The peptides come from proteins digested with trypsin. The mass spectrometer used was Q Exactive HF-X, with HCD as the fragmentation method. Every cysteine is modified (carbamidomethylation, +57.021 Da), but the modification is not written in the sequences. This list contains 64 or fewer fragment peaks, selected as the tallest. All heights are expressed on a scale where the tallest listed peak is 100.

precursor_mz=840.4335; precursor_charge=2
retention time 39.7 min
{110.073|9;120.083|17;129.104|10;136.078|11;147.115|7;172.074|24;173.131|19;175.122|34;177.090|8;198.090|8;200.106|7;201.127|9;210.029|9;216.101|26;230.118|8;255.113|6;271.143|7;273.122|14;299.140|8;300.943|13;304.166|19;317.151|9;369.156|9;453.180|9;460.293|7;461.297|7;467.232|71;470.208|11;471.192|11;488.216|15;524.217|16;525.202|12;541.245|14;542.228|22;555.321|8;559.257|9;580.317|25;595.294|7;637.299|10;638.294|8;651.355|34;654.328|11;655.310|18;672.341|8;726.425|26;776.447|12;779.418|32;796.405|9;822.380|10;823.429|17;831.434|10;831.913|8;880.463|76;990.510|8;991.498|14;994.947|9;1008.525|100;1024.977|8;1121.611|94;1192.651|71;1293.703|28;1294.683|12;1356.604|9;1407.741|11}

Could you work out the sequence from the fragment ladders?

Precursor: m/z 840.4335; charge: 2+; neutral mass: 1678.852 Da.

Stepping through the y ions from the C-terminus, beginning from water plus a proton (19.018):
y1 175.122: +156.104 = R
y2 304.166: +129.044 = E
y3 467.232: +163.066 = Y
y4 580.317: +113.085 = L/I
y5 651.355: +71.038 = A
y6 779.418: +128.063 = Q
y7 880.463: +101.045 = T
y8 1008.525: +128.062 = Q
y9 1121.611: +113.086 = L/I
y10 1192.651: +71.040 = A
y11 1293.703: +101.052 = T
y12 1407.741: +114.038 = N
Difference between MH+ and the last y ion: 272.12 = a gap, left open

b series, N-terminal end first, starting from the mass of a proton (1.007):
b2 172.074: +171.067 = maybe G + N; order not shown
b3 273.122: +101.048 = T
b5 488.216: +215.094 = maybe N + T, or Q + S; order not shown
b6 559.257: +71.041 = A
b7 672.341: +113.084 = L/I

Together the steps give [gap 171.067]TNTALQTQALYER, with each open stretch written as its mass. I and L are not distinguished.

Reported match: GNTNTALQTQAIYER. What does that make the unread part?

GN accounts for the 171.067 gap (calc. 171.064).
Its calculated mass is 1678.827 Da, and the precursor gives 1678.852.

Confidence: 0.99
Fragment annotation: Y immonium at 136.078, b2 at 172.074, y1 at 175.122, int NT-H2O at 198.090, int QA at 200.106, int NT at 216.101, int QT at 230.118, b3-H2O at 255.113, b3 at 273.122, int TNT-H2O at 299.140, y2 at 304.166, int TNT at 317.151, b4-H2O at 369.156, y3 at 467.232, b5-H2O at 470.208, b5-NH3 at 471.192, b5 at 488.216, b6-H2O at 541.245, b6-NH3 at 542.228, b6 at 559.257, y4 at 580.317, y5 at 651.355, b7-H2O at 654.328, b7-NH3 at 655.310, b7 at 672.341, y6 at 779.418, precursor-H2O(2+) at 831.434, precursor-NH3(2+) at 831.913, y7 at 880.463, y8-H2O at 990.510, y8-NH3 at 991.498, y8 at 1008.525, y9 at 1121.611, y10 at 1192.651, y11 at 1293.703, y12 at 1407.741